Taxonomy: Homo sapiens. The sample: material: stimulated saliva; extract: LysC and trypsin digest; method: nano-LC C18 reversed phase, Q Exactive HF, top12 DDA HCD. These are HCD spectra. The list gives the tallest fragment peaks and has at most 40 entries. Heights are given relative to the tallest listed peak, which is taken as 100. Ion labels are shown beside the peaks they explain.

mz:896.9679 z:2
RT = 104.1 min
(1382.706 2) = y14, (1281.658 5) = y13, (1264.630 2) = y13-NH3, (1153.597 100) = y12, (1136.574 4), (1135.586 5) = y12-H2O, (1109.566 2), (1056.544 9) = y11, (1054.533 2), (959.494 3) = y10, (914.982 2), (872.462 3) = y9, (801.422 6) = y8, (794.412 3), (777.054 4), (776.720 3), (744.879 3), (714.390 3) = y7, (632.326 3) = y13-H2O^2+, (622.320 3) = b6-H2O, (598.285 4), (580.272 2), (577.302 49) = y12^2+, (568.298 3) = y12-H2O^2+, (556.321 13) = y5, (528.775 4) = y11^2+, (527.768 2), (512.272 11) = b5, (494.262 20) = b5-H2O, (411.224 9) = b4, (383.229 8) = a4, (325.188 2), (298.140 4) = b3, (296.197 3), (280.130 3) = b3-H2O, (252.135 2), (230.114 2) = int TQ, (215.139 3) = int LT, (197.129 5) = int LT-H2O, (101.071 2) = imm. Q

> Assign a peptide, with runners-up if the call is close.
[Gln->pyro-Glu]-QSVLTQPPSASGTPGQRV [firm, 99%]